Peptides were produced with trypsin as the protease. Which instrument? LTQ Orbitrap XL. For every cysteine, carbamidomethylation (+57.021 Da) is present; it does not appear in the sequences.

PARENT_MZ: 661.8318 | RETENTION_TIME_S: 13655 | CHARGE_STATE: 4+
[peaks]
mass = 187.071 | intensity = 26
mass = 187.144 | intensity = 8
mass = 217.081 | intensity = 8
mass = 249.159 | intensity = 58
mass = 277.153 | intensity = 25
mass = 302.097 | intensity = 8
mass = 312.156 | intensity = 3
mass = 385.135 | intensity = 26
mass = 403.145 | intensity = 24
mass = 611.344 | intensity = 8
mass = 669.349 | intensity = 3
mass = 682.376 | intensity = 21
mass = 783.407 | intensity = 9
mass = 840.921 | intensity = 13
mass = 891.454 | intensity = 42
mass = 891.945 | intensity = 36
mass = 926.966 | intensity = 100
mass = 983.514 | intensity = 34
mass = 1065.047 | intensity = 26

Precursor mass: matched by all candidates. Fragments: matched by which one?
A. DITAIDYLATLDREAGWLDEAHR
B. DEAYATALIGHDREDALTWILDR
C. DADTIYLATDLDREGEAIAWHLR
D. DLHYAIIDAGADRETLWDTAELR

Option C: DADTIYLATDLDREGEAIAWHLR. How many b and y ions does each candidate match? 1 for A, 0 for B, 12 for C and 0 for D.

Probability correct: 99%
Assignments: 187.071 b2; 217.081 int DT; 249.159 int IY-CO; 277.153 int IY; 302.097 b3; 385.135 b4-H2O; 403.145 b4; 611.344 y4; 669.349 y11(2+); 682.376 y5; 783.407 y13(2+); 840.921 y14(2+); 891.454 y15(2+); 926.966 y16(2+); 983.514 y17(2+); 1065.047 y18(2+)